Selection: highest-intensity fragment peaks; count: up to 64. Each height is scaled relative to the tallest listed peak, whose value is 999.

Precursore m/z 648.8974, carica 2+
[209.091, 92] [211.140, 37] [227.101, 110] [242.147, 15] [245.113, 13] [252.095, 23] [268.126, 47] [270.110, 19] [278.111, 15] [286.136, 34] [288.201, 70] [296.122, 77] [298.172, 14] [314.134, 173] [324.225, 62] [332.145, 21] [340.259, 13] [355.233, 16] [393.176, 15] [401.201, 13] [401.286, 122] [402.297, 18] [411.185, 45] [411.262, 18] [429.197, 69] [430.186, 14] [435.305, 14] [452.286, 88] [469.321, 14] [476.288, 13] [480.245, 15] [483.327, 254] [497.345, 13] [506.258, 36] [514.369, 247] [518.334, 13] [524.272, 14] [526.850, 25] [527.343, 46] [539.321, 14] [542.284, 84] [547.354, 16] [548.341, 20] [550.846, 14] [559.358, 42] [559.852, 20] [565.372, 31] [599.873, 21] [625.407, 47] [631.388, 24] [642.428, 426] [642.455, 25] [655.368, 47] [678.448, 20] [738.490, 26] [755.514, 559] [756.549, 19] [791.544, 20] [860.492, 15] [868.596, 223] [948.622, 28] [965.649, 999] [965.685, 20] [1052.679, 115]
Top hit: [+42.0106]-TTSPILQLLLR
Conf.: 0.99
Modified residues: acetylation on the N-terminus
Mass error: -0.8 ppm
Cleavages seen: 8 of 10
Peak identities: y2 288.201 | y3 401.286 | y4 514.369 | y5 642.428 | y6 755.514 | y7 868.596 | y8 965.649 | y8(2+) 483.327 | y9 1052.679 | y9(2+) 526.850 | b2 245.113 | b3 332.145 | b4 429.197 | b5 542.284 | b6 655.368 | y4-NH3 497.345 | y5-NH3 625.407 | y6-NH3 738.490 | y8-NH3 948.622 | y9-NH3(2+) 518.334 | b2-H2O 227.101 | b3-H2O 314.134 | b4-H2O 411.185 | b5-H2O 524.272 | a4 401.201 | internal LQ 242.147 | internal PIL 324.225 | internal LLL 340.259 | internal ILQ 355.233 | internal SPIL 411.262 | internal PILQ 452.286 | internal PILQL 565.372

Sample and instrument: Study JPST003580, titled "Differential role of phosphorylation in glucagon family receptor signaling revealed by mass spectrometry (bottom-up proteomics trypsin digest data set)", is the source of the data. The sample is from Homo sapiens. Conditions of this sample: strain: FreeStyle 293-F; material: cells; treatment: vehicle (DMSO); time: 10 min. Enzymatic digestion was performed using trypsin.